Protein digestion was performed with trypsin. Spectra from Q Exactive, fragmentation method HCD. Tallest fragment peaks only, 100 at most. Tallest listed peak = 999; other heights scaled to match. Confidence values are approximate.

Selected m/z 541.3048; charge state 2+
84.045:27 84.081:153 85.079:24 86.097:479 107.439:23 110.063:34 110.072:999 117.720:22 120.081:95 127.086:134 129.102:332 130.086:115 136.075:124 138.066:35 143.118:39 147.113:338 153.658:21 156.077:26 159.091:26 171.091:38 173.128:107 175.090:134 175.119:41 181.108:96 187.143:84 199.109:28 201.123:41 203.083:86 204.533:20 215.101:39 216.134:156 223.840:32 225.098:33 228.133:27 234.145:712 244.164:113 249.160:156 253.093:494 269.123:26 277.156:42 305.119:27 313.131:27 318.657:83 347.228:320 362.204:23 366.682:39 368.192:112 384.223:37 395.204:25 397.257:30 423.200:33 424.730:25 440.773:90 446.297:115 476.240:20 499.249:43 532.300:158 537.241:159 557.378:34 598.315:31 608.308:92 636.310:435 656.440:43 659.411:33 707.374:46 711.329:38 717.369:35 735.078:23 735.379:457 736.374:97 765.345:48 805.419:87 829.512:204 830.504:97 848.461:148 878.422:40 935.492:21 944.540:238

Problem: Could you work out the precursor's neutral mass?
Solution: 1080.595 Da, i.e. (m/z − 1.00728) × 2.

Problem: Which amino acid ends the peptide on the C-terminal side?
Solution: Lysine, symbol K.

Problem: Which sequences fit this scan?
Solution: HDGLNVVLSK [confident]

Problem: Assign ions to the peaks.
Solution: 84.081 immonium K-NH3; 86.097 immonium L/I; 110.072 immonium H; 129.102 y1-H2O; 130.086 y1-NH3; 147.113 y1; 173.128 LS-CO internal; 201.123 LS internal; 216.134 y2-H2O; 225.098 a2; 228.133 LN internal; 234.145 y2; 253.093 b2; 269.123 b5++; 318.657 b6++; 347.228 y3; 368.192 b7++; 384.223 GLNV internal; 395.204 a4; 423.200 b4; 424.730 b8++; 446.297 y4; 532.300 parent-H2O++; 537.241 b5; 636.310 b6; 659.411 y6; 717.369 b7-H2O; 735.379 b7; 829.512 y8; 848.461 b8; 935.492 b9; 944.540 y9

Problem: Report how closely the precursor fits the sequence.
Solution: theoretical_mz=541.3037; error=+2.1 ppm.

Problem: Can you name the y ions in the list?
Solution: y1, y2, y3, y4, y6, y8 and y9.

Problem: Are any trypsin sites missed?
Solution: No.